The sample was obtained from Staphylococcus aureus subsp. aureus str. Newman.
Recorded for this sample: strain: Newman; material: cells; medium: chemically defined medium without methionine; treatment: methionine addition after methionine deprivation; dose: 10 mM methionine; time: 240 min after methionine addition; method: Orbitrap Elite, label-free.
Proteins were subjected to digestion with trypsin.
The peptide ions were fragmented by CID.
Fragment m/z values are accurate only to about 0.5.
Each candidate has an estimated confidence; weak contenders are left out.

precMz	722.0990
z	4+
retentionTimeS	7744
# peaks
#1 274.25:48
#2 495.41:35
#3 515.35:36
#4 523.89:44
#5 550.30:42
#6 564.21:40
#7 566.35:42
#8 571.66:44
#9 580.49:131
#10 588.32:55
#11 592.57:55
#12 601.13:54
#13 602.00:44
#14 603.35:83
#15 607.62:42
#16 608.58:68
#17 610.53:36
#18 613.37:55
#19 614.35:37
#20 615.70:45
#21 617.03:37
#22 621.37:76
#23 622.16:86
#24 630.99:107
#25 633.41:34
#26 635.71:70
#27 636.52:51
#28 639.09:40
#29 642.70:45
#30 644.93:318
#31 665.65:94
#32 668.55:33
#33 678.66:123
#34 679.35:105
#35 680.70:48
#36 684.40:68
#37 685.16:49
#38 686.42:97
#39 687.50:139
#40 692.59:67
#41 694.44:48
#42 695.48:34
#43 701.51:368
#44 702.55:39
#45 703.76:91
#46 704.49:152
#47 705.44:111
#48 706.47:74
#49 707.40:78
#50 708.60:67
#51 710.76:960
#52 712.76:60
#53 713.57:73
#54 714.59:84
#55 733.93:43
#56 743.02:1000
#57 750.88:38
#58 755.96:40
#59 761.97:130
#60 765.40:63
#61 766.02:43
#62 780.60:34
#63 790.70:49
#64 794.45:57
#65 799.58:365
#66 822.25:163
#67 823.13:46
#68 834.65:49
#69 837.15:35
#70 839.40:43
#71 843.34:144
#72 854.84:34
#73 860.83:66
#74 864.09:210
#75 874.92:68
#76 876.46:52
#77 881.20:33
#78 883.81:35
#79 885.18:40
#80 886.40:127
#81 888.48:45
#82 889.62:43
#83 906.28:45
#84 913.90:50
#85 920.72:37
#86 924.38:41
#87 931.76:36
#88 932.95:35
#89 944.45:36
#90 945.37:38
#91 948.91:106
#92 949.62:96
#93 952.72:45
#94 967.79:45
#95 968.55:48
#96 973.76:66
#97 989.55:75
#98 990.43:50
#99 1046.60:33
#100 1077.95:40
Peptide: NDEFDRVLGLELGADDYMTKPFSPR, confident, 98%
Modifications: none
Theoretical neutral mass: 2884.3702 Da
Precursor mass error: -1.1 ppm
Protein: Alkaline phosphatase synthesis transcriptional regulatory protein (phoP, A0A0H3KGZ9)
Order taken from the database: N1-D2, E3-R6, G9-L10, A14-K20, P21-R25
Annotation:
743.02	y13²⁺
701.51	b12²⁺
799.58	y14²⁺
644.93	b11²⁺
864.09	y15²⁺
843.34	y22³⁺ or b22³⁺
580.49	b10²⁺
761.97	b20³⁺
886.40	y23³⁺
948.91	y17²⁺
703.76	y19³⁺
714.59	y12²⁺
603.35	y5
989.55	b8
876.46	b7
990.43	b8 isotope